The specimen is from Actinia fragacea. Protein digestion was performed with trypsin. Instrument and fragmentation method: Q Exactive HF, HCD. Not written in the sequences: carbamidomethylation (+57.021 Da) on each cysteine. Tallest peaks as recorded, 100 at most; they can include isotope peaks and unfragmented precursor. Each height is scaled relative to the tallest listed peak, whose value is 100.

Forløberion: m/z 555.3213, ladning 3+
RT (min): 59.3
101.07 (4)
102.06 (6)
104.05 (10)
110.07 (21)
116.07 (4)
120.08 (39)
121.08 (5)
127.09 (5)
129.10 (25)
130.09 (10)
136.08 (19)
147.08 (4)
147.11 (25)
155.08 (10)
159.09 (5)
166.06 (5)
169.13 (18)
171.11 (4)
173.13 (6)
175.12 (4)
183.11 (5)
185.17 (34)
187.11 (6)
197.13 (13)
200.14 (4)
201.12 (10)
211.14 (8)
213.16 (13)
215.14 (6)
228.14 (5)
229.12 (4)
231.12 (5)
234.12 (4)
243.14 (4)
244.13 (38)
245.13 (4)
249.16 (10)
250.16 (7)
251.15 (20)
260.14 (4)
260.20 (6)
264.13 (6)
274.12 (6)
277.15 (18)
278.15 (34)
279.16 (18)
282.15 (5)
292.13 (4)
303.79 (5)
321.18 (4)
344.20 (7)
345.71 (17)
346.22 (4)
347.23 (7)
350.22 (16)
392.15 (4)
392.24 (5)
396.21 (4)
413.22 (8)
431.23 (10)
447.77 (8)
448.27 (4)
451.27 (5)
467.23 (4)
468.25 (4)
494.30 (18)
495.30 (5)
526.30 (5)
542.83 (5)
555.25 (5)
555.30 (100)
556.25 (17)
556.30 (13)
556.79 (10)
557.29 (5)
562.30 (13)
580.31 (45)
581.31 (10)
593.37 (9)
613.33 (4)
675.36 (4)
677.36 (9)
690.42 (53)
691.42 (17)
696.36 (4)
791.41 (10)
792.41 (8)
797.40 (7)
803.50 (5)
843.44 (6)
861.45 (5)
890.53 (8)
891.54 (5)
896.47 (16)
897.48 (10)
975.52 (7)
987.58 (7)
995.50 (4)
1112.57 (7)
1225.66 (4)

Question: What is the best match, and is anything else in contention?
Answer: IHVTEPPSLPVFSLK
How sure: firm

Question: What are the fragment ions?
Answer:
102.06,imm(E)
110.07,imm(H)
120.08,imm(F)
121.08,imm(F) isotope
129.10,y1-18
130.09,y1-17
147.11,y1
251.15,b2
260.20,y2
264.13,int(PPS-18)
282.15,int(PPS)
344.20,int(PVF)
345.71,y6(2+)
346.22,y6(2+) isotope
347.23,y3
350.22,b3
431.23,b8(2+)
451.27,b4
467.23,int(HVTE)
494.30,y4
495.30,y4 isotope
542.83,y10(2+)
562.30,b5-18
580.31,b5
581.31,b5 isotope
593.37,y5
677.36,b6
690.42,y6
691.42,y6 isotope
803.50,y7
843.44,b8-18
861.45,b8
890.53,y8
891.54,y8 isotope
987.58,y9

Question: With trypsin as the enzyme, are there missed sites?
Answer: Count: 0.

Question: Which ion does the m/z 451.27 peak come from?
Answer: mz=451.27; ion=b4; description=the first 4 residues (IHVT), charge 1+

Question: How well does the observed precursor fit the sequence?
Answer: Calculated m/z: 555.3188; error: +4.5 ppm.

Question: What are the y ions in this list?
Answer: y1, y2, y3, y4, y5, y6, y7, y8, y9 and y10.